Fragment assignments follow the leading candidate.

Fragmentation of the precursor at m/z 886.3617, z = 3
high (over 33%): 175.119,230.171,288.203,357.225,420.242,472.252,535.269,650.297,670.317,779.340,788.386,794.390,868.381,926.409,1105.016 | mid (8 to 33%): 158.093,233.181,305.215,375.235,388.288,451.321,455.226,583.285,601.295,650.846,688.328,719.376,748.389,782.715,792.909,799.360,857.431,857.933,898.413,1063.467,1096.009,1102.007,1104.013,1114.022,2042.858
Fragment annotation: 175.119 is y1 +R, 288.203 is y2 +I, 420.242 is b1 +(+304.21)-D, 535.269 is b2 +D, 650.297 is b3 +D, 779.340 is b4 +E, 926.409 is b5 +F, 1063.467 is b6 +H, 748.389 is b7^2 +K(+304.21), 158.093 is y1-17, 357.225 is y3-98, 472.252 is y4-98, 601.295 is y5-98, 898.413 is a5, 305.215 is tag ion
ID: (+304.21)-DDDEFHK(+304.21)S(+79.97)ES(+79.97)EDS(+79.97)IR
Conf.: good
Molecular formula: C89[13C]14H162N23[15N]4O48P3
Mass error: +0.1 ppm
Backbone bonds with an ion: 9 of 14
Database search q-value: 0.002
Precursor neutral mass: 2656.063 Da
Stretches of unproven order: S8-S13

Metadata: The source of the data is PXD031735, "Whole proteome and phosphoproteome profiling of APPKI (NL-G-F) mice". Taxonomy: Mus musculus. Sample conditions: material: brain. For digestion, trypsin was used. The peptide ions were fragmented by HCD; the mass spectrometer was Q Exactive HF.